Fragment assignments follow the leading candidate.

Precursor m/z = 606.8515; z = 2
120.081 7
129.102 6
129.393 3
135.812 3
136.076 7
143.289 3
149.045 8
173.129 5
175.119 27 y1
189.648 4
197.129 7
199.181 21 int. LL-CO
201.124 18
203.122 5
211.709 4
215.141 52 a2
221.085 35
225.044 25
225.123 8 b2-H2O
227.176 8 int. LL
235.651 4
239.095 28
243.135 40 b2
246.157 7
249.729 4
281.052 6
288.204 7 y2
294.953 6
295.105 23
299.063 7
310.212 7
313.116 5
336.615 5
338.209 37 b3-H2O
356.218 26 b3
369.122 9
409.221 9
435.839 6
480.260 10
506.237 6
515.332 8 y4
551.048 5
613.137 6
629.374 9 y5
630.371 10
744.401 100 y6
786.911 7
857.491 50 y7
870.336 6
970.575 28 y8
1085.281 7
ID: ELLLN[Deamidated]NNLLR
Confidence in the match: likely, 75%
Alternatives: ELLLNN[Deamidated]NLLR (long shot, 20%)
The fragments leave the site open.
Protein: CCR4-NOT transcription complex subunit 6-like (CNOT6L, Q96LI5); Protein positions: 106-115; Protein's organism: Homo sapiens; Neutral mass: 1211.688 Da

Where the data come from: Taxon: Homo sapiens. Protease: trypsin. Acquired with HCD fragmentation.